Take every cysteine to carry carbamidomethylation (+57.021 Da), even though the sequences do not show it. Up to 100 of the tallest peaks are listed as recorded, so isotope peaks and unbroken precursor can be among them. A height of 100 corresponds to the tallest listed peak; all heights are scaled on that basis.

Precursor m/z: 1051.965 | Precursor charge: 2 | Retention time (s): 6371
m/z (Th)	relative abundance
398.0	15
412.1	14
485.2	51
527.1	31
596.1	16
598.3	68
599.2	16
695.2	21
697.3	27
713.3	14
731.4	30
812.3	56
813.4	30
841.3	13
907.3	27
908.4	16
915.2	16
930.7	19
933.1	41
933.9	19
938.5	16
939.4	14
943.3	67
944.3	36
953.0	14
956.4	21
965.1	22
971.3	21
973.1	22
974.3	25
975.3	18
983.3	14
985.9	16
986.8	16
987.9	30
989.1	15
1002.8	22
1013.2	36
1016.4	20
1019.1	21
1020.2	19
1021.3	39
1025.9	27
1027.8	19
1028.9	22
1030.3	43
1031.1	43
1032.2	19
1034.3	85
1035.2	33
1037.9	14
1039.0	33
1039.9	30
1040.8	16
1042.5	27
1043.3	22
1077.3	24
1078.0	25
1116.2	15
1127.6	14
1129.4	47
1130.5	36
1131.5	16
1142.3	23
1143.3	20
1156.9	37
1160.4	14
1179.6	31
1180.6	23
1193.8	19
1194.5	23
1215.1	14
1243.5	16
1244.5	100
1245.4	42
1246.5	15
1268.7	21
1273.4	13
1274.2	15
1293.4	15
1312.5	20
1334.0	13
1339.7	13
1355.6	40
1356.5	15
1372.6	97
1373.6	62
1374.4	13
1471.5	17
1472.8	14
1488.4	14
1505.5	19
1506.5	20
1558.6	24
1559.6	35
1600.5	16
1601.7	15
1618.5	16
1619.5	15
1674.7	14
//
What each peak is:
398.0 y4
485.2 y5
598.3 y6
697.3 y7
812.3 y8
943.3 y9
1129.4 y10
1244.5 y11
1372.6 y12
1471.5 y13
1558.6 y14
987.9 y18++
731.4 b7
974.3 b9
1160.4 b10
1505.5 b13
1618.5 b14
412.1 b4-H2O
527.1 b5-H2O
713.3 b7-H2O
841.3 b8-H2O
956.4 b9-H2O
1142.3 b10-H2O
1273.4 b11-H2O
1488.4 b13-NH3
1600.5 b14-H2O
599.2 y6 isotope
813.4 y8 isotope
944.3 y9 isotope
975.3 b9 isotope
1130.5 y10 isotope
1245.4 y11 isotope
1373.6 y12 isotope
1506.5 b13 isotope
1619.5 b14 isotope
Call: EGGWDSVQDWMDVLSGGEK(+8.01)
Assignment confidence: very strong, 99%
Bond coverage: 12 of 18
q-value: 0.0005
Protein: ATP-binding cassette sub-family D member 3 (ABCD3, P28288)
Measured neutral mass: 2101.915 Da

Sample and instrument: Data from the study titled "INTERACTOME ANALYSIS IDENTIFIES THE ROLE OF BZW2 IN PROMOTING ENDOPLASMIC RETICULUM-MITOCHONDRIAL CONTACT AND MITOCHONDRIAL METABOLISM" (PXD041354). The sample was prepared from Homo sapiens. Sample conditions: strain: HEK293; material: cells; genotype: stable BZW2 expression; extract: anti-FLAG immunoprecipitation. For digestion, trypsin was used. The fragmentation method was CID, and the measurements were made on Orbitrap Fusion. Fragments were measured at unit resolution, so match them within 0.5 m/z.